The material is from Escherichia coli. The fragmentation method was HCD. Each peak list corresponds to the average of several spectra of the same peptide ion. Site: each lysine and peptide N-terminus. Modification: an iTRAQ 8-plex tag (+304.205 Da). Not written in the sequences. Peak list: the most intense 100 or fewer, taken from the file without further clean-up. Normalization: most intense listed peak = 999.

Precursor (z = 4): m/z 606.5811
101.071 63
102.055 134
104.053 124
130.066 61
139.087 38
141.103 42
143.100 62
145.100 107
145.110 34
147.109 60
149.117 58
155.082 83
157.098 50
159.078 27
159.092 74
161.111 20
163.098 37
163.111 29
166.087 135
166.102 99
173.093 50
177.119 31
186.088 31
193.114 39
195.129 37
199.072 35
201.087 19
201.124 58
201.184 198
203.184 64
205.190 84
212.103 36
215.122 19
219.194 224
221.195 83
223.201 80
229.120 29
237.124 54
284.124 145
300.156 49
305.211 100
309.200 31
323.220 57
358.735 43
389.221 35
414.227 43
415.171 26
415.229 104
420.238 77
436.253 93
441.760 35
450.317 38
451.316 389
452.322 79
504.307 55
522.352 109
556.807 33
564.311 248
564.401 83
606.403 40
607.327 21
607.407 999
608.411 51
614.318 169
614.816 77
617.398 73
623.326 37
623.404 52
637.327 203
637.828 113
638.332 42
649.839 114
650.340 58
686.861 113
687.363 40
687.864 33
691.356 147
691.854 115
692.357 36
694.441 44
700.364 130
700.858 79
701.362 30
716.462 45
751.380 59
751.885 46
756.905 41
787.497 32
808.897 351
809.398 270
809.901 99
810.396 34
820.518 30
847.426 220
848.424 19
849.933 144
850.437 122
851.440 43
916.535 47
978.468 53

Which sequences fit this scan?
DTPRPESWVEDIATAK
Conf.: secure
Other contenders: none

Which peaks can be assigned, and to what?
mz,ion
451.316,y1
808.897,b11(2+)
809.398,b11(2+) iso1
637.327,b8(2+)
102.055,imm(E)
637.828,b8(2+) iso1
686.861,b9(2+)
522.352,y2
305.211,whole tag
809.901,b11(2+) iso2
436.253,b5(2+)
452.322,y1 iso1
420.238,b1
159.092,imm(W)
751.380,b10(2+)
978.468,b15-NH3(2+)
623.404,y3
300.156,internal-DIA
751.885,b10(2+) iso1
694.441,y4
638.332,b8(2+) iso2
687.363,b9(2+) iso1
810.396,b11(2+) iso3
687.864,b9(2+) iso2

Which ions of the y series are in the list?
y1, y2, y3 and y4.